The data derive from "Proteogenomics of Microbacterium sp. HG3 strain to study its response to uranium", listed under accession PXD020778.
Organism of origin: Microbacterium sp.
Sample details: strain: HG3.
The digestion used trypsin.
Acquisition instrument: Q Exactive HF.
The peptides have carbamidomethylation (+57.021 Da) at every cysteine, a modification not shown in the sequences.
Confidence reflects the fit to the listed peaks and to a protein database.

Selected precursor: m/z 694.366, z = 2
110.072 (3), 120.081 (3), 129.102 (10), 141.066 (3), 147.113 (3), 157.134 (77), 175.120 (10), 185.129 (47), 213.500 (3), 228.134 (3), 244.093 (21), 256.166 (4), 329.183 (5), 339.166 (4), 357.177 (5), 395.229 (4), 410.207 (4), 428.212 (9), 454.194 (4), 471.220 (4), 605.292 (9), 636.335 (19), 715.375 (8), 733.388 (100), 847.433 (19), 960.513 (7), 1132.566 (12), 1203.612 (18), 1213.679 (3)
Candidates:
1. AIAGDLNPPGSTFK, probability 0.99
Mods: none | Formula: C62H98N16O20 | Monoisotopic mass: 1386.7143 Da
Fragment annotation: y1 147.11 | y3 395.23 | y6 636.34 | y7 733.39 | y8 847.43 | y9 960.51 | y11 1132.57 | y12 1203.61 | b2 185.13 | b3 256.17 | b5 428.21 | y1-H2O 129.10 | y7-H2O 715.38 | b5-H2O 410.21 | a2 157.13 | internal LN 228.13 | internal AGD 244.09 | internal PPGS 339.17 | internal IAGD 357.18 | F immonium 120.08